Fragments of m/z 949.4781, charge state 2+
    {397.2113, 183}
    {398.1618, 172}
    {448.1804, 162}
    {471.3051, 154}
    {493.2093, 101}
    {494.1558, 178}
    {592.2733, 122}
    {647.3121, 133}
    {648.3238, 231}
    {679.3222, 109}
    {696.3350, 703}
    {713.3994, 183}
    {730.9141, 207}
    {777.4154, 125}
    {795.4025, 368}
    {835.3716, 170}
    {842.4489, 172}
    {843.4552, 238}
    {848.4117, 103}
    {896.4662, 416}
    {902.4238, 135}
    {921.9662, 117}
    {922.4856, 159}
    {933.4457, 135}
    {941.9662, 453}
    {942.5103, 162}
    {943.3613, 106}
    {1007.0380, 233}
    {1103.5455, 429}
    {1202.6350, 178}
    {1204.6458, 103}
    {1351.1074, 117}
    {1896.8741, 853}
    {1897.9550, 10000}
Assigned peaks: y4 (471.3051) | b6 (696.3350) | y6 (713.3994) | b7 (795.4025) | y7 (842.4489) | y14-17^2 (848.4117) | y9 (1103.5455) | y10 (1202.6350) | parent (1897.9550)
Interpretation: GKDFTFVNFENQAKPR, 90%
Chemical formula: C86H128N24O25 | Share of listed intensity explained: 71% | Bond coverage: 5 of 15 | From protein: DegP/HtrA-family serine protease (CCNA_02846, A0A0H3CA51) | Organism: Caulobacter vibrioides | Neutral mass: 1896.942 Da

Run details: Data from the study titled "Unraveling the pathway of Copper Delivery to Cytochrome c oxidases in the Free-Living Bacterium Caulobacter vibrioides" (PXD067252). Sample from Caulobacter vibrioides NA1000. The sample: strain: NA1000; material: whole cells. Protease used: trypsin. The instrument in this experiment was timsTOF Pro.